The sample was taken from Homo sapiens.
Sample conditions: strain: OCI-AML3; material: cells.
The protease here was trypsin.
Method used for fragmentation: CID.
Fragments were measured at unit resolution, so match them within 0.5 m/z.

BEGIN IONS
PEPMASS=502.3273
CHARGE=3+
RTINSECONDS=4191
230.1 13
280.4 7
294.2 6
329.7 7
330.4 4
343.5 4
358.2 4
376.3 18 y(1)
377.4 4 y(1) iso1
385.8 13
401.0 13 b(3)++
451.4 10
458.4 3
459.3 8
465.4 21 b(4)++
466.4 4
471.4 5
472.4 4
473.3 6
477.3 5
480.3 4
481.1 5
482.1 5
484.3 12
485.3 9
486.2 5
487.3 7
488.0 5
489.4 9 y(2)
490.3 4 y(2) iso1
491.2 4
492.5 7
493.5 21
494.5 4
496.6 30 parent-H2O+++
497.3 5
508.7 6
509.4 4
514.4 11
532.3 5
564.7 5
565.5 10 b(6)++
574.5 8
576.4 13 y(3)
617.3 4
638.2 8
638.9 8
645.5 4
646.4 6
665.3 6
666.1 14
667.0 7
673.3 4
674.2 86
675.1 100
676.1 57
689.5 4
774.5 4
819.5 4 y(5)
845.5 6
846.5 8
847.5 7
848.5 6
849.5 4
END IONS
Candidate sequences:
* [TMT6plex]-K[TMT6plex]VNESIK[TMT6plex] | confident, 99%
Elemental formula: C59[13C]12H124N13[15N]3O18; Intensity explained: 18%; Backbone bonds with an ion: 5 of 6; Observed mass: 1503.960 Da; Residues whose order the peaks leave open: K1-V2